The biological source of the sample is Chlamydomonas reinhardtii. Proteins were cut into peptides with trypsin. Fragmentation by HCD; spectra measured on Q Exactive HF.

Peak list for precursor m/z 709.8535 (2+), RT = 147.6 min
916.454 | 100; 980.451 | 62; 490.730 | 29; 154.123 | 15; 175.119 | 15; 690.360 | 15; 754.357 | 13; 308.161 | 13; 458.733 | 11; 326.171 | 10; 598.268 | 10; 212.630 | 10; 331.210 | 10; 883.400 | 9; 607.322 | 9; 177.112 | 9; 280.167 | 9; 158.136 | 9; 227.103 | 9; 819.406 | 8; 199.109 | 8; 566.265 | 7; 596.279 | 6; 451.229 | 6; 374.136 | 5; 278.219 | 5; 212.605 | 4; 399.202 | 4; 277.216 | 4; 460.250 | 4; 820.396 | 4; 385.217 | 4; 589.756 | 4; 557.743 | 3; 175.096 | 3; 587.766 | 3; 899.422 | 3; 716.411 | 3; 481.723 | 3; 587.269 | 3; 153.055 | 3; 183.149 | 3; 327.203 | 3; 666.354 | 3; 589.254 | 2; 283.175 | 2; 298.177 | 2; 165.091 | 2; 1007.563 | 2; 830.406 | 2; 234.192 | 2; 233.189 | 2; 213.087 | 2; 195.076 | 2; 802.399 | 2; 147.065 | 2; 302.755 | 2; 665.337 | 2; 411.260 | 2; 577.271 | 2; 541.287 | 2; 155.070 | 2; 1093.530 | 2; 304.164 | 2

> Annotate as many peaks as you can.
y1 175.119; y3 331.210; y4 460.250; y5 607.322; y6 754.357; y7 883.400; y8 980.451; y8++ 490.730; y9 1093.530; b2 213.087; b3 326.171; y6-CH4SO 690.360; y7-CH4SO 819.406; y8-CH4SO 916.454; y8-CH4SO++ 458.733; y8-H2O++ 481.723; b2-H2O 195.076; b3-H2O 308.161; a3 298.177; internal PEM[+15.9949] 374.136

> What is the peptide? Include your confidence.
[-17.0265]-QTLLPEM[+15.9949]FEGVR (confident)

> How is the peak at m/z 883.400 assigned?
For m/z 883.400, the assignment is y7: the last 7 residues (EMFEGVR), charge 1+.

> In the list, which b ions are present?
b2 and b3.

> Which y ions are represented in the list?
y1, y3, y4, y5, y6, y7, y8 and y9.

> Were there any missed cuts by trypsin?
Missed sites: 0.